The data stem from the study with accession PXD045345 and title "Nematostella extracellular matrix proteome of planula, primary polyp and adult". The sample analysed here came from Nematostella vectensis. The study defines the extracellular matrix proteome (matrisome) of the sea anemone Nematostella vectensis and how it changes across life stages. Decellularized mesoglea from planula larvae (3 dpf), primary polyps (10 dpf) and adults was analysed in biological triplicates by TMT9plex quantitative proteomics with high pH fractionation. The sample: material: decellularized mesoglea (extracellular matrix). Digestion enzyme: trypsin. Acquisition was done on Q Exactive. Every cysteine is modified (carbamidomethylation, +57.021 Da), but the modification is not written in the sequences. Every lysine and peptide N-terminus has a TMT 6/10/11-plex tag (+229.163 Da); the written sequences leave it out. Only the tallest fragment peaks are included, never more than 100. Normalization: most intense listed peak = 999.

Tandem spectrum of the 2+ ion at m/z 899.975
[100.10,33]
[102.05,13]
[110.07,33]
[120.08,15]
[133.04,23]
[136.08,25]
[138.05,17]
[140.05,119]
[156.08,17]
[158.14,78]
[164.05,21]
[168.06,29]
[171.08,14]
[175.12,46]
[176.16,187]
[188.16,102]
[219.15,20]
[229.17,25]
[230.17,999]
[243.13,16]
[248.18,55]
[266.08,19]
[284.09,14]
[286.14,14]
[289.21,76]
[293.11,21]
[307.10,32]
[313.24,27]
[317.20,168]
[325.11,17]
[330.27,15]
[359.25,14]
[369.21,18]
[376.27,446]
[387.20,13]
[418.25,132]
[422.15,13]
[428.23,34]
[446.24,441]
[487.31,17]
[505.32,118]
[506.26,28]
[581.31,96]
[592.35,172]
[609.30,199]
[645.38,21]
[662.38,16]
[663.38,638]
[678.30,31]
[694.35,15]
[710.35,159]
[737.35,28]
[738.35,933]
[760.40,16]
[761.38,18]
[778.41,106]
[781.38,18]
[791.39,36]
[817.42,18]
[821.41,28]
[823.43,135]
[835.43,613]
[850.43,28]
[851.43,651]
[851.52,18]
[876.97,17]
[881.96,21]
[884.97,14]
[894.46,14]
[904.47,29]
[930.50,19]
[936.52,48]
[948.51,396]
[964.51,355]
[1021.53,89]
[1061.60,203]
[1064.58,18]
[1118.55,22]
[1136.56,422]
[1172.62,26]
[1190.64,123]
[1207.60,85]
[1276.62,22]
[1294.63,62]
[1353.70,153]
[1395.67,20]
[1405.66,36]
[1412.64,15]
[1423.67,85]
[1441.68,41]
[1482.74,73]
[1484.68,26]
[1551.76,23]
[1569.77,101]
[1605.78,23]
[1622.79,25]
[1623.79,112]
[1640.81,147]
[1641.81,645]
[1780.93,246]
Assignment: SEYEIIGDASEK 99%
Modified residues: only the fixed ones | Elemental formula: C73[13C]8H129N15[15N]2O28 | Theoretical neutral mass: 1797.9402 Da | Explained intensity: 76% | Cleavages seen: 11 of 11 | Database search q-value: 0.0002
Identified fragments:
ion	m/z
whole tag	230.17
b4	738.35
b5	851.43
y4	663.38
y6	835.43
y1	376.27
b2	446.24
b8	1136.56
y7	948.51
b6	964.51
y8	1061.60
b3	609.30
y3	592.35
b1	317.20
a4	710.35
y10	1353.70
a5	823.43
a2	418.25
y9	1190.64
y2	505.32
y5	778.41
a3	581.31
b7	1021.53
b9	1207.60
b11	1423.67
a1	289.21
y11	1482.74
b10	1294.63
a6	936.52
b11-H2O	1405.66
b2-H2O	428.23
y9-H2O	1172.62
imm. Y	136.08
b10-H2O	1276.62
b8-H2O	1118.55
y4-H2O	645.38
EY internal	293.11
a11	1395.67
y7-H2O	930.50
y6-H2O	817.42
y5-NH3	761.38
y2-H2O	487.31
y5-H2O	760.40
EI internal	243.13
IGD internal	286.14
y1-NH3	359.25
imm. E	102.05
EYE internal	422.15